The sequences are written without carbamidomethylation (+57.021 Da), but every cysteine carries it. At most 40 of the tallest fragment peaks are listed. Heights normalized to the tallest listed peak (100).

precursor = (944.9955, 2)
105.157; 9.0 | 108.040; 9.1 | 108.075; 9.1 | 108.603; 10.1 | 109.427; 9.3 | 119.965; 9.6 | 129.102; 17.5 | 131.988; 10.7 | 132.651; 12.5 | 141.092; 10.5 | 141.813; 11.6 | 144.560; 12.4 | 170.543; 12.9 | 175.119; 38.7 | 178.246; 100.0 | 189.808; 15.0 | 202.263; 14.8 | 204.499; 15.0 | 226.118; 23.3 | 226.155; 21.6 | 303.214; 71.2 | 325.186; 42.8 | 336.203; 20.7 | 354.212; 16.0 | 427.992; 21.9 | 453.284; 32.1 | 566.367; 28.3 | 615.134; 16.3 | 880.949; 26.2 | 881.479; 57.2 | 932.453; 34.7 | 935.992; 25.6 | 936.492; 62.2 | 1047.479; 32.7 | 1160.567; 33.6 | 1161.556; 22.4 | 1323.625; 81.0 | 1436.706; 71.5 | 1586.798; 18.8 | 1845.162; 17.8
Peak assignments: y1+ +R 175.119; y2+ +K 303.214; y8+ 932.453; y9+ +D 1047.479; y10+ +I 1160.567; y11+ +Y 1323.625; y12+ +I 1436.706; y15++ +PQV 880.949; b2+ +KP 226.155; b3+ +Q 354.212; b4+ +V 453.284; b5+ +I 566.367; b3-H2O+ 336.203; parent-H2O++ 935.992; parent-NH3++ 936.492; int. PQ 226.118; int. PQV 325.186
Best candidate: KPQVIYIDTNNQGDKR (99%)
Calculated mass: 1887.9803 Da; Mass error: -2.0 ppm; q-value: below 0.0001; Order not shown by the fragments: T9-D14

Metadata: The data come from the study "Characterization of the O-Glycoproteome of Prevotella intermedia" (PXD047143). Sample from Prevotella intermedia ATCC 25611 = DSM 20706. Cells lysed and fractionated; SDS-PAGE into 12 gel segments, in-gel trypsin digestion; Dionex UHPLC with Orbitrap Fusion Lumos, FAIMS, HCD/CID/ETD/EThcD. Conditions of this sample: strain: ATCC 25611. Protein cleavage by trypsin. The measurements were made on Orbitrap Fusion Lumos.